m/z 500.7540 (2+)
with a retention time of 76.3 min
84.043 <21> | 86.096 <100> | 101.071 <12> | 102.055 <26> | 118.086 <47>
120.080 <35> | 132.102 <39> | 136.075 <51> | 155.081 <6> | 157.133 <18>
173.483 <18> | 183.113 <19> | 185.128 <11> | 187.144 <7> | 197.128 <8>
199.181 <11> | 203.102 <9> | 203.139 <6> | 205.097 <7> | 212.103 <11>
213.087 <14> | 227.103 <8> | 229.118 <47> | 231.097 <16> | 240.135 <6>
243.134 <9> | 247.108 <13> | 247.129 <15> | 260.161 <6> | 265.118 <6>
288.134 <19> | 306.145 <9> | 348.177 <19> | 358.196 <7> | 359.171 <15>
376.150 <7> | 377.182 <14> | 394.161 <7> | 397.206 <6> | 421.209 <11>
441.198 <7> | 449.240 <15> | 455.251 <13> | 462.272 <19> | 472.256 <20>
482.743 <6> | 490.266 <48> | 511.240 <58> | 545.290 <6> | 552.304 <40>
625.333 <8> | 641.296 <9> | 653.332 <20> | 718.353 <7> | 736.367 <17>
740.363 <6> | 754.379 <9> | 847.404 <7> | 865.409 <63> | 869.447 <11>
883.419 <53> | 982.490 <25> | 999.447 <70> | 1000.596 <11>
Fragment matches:
118.086 → y1
247.129 → y2
348.177 → y3
511.240 → y4
205.097 → b2
306.145 → b3
377.182 → b4
490.266 → b5
653.332 → b6
754.379 → b7
883.419 → b8
229.118 → y2-H2O
288.134 → b3-H2O
359.171 → b4-H2O
472.256 → b5-H2O
736.367 → b7-H2O
865.409 → b8-H2O
462.272 → a5
625.333 → a6
157.133 → AI-CO internal
185.128 → AI internal
203.102 → TE-CO internal
213.087 → TE-H2O internal
231.097 → TE internal
247.108 → YT-H2O internal
265.118 → YT internal
376.150 → YTE-H2O internal
394.161 → YTE internal
449.240 → TAIY internal
86.096 → L/I immonium
102.055 → E immonium
120.080 → F immonium
136.075 → Y immonium
Putative IDs:
* FGTAIYTEV (near certain, 99%)
Elemental formula: C47H69N9O15
Calculated monoisotopic mass: 999.4913 Da
Error: +2.1 ppm
Source protein: NEDD4-like E3 ubiquitin-protein ligase WWP1 (WWP1, Q9H0M0)
Taxon: Homo sapiens
Order not fixed by the main ion series: F1-G2

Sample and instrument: In terms of species, the sample is from Homo sapiens. Recorded for this sample: run type: fraction series; strain: SK-N-MC expressing HLA-A*02:01; material: cells; health: Ewing sarcoma; treatment: untreated; extract: HLA class I peptides (bb7.2 immunoprecipitation); fraction: 1. The analysis was done without digesting the sample with a protease. Mass spectrometer used: Orbitrap Fusion.